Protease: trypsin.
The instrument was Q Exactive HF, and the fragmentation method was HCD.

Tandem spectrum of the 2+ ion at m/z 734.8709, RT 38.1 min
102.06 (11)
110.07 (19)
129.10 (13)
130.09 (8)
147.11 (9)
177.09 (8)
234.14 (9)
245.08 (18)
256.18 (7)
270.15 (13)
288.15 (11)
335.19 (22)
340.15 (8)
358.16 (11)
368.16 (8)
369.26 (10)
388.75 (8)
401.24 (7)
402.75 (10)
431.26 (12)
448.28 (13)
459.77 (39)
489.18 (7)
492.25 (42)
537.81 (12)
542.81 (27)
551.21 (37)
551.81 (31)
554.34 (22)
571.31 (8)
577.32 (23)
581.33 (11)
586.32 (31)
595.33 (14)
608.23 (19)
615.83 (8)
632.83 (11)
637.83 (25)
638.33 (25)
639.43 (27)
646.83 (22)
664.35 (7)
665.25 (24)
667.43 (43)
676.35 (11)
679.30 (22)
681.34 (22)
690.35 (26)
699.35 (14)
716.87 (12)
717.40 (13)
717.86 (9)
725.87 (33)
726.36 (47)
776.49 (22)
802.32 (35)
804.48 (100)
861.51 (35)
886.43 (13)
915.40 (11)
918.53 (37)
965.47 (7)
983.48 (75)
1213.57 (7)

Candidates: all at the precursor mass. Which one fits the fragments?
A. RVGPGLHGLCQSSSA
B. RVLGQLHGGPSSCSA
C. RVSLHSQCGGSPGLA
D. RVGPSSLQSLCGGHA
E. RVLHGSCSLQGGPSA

B, sequence RVLGQLHGGPSSCSA. Matched b and y ions per candidate: 5 for A, 21 for B, 3 for C, 3 for D and 6 for E.

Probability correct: 99%
Peak labels: 110.07 imm. H | 177.09 y2+ | 256.18 b2+ | 369.26 b3+ | 402.75 b7++ | 431.26 b8++ | 459.77 b9++ | 542.81 b11-H2O++ | 551.21 y6+ | 551.81 b11++ | 554.34 b5+ | 586.32 b12-H2O++ | 595.33 b12++ | 608.23 y7+ | 637.83 b13-H2O++ | 638.33 b13-H2O++ isotope | 639.43 a6+ | 646.83 b13++ | 665.25 y8+ | 667.43 b6+ | 681.34 b14-H2O++ | 690.35 b14++ | 725.87 parent-H2O++ | 726.36 parent-NH3++ | 776.49 a7+ | 802.32 y9+ | 804.48 b7+ | 861.51 b8+ | 915.40 y10+ | 918.53 b9+ | 1213.57 y13+